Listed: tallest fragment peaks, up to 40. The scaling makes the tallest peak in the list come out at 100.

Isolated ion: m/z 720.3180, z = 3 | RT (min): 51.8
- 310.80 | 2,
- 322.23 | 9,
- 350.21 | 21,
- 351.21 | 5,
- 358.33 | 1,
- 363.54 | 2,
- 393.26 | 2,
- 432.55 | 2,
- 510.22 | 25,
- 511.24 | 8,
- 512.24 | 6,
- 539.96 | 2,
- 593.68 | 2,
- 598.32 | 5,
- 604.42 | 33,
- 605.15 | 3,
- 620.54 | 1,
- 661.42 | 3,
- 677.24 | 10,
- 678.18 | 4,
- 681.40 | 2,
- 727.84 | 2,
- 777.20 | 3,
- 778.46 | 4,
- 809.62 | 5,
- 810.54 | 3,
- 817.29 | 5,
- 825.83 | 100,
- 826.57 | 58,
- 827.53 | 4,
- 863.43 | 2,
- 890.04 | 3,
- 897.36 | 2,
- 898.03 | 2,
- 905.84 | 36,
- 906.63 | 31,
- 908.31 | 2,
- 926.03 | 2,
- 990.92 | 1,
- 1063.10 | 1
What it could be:
1) YWC[+57.0215]PVTPNYDQDRAW[+31.9898]R - 40%
2) none of these - 60%
Annotation: 393.26 = y2, 863.43 = y6, 677.24 = y10^2+, 777.20 = y12^2+, 825.83 = y13^2+, 905.84 = y14^2+, 604.42 = y14^3+, 350.21 = b2, 510.22 = b3, 322.23 = a2, 351.21 = b2 isotope, 511.24 = b3 isotope

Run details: The specimen is from Sus scrofa domesticus. Sample conditions: strain: Pietrain; material: ejaculated spermatozoa; health: mature fertile; fraction: gel band 18; extract: SDS extraction, SDS-PAGE in-gel tryptic digest. The peptides come from proteins digested with trypsin. Fragmentation was carried out by CID, with LTQ Orbitrap Velos as the instrument. Fragment tolerance: 0.5 m/z.